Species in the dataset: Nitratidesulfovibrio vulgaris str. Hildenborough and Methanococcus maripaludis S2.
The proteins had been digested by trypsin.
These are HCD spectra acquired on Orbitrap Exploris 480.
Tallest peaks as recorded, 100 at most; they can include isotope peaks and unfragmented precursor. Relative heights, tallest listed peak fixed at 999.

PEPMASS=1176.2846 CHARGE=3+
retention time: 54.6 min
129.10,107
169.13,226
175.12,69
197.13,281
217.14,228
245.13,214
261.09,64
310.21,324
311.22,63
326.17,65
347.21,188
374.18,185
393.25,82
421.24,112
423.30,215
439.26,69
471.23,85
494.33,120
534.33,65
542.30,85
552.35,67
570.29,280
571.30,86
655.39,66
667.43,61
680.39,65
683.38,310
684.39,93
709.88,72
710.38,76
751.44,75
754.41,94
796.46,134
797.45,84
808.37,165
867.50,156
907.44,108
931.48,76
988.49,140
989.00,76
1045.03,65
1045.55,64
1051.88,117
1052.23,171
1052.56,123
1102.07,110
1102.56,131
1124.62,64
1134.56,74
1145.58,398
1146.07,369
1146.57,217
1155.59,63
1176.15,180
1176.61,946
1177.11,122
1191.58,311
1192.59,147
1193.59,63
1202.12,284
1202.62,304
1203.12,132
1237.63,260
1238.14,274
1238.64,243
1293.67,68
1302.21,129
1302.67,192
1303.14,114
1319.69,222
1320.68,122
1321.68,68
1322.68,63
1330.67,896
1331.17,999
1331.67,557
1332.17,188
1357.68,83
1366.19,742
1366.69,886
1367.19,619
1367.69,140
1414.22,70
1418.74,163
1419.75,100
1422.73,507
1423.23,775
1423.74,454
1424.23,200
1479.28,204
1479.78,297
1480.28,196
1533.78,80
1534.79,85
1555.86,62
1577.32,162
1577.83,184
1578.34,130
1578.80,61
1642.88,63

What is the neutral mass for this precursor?
Taking the proton mass 1.00728 off the m/z and then multiplying by 3 gives 3525.832 Da.

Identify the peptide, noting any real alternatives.
LMEPVILAGEALSNIDVDIDVKGGGIVSQMDATR - 0.99

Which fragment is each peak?
int. PV-CO at 169.13, y1+ at 175.12, int. PV at 197.13, a2+ at 217.14, b2+ at 245.13, int. ME at 261.09, int. PVI at 310.21, int. PVI 13C at 311.22, int. EPV at 326.17, y3+ at 347.21, b3+ at 374.18, int. PVIL at 423.30, int. EPVI at 439.26, b4+ at 471.23, int. PVILA at 494.33, a5+ at 542.30, b5+ at 570.29, b5+ 13C at 571.30, a6+ at 655.39, b6+ at 683.38, b6+ 13C at 684.39, y14++ at 709.88, y14++ 13C at 710.38, b7+ at 796.46, y7+ at 808.37, b8+ at 867.50, y8+ at 907.44, y19++ at 988.49, y19++ 13C at 989.00, y20++ at 1045.03, y21++ at 1102.07, y21++ 13C at 1102.56, b11+ at 1124.62, y11+ at 1134.56, y22++ at 1145.58, y12+ at 1191.58, y12+ 13C at 1192.59, y12+ 13C2 at 1193.59, y23++ at 1202.12, y23++ 13C at 1202.62, y23++ 13C2 at 1203.12, y24++ at 1237.63, b26-NH3++ at 1302.21, y13-NH3+ at 1302.67, y13+ at 1319.69, y13+ 13C at 1320.68, y13+ 13C2 at 1321.68, y13+ 13C3 at 1322.68, y26++ at 1330.67, y26++ 13C at 1331.17, y26++ 13C2 at 1331.67, y26++ 13C3 at 1332.17, y27-NH3++ at 1357.68, y27++ at 1366.19, y27++ 13C at 1366.69, y27++ 13C2 at 1367.19, y27++ 13C3 at 1367.69, y28-NH3++ at 1414.22, y14+ at 1418.74, y14+ 13C at 1419.75, y28++ at 1422.73, y28++ 13C at 1423.23, y28++ 13C2 at 1423.74, y28++ 13C3 at 1424.23, y29++ at 1479.28, y29++ 13C at 1479.78, y29++ 13C2 at 1480.28, y15+ at 1533.78, y15+ 13C at 1534.79, y31++ at 1577.32, y31++ 13C at 1577.83, y31++ 13C2 at 1578.34

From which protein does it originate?
Small ribosomal subunit protein uS9 (rps9, Q6LXM5, Methanococcus maripaludis), residues 45 to 78.

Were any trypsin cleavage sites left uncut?
Uncut after K22; total 1.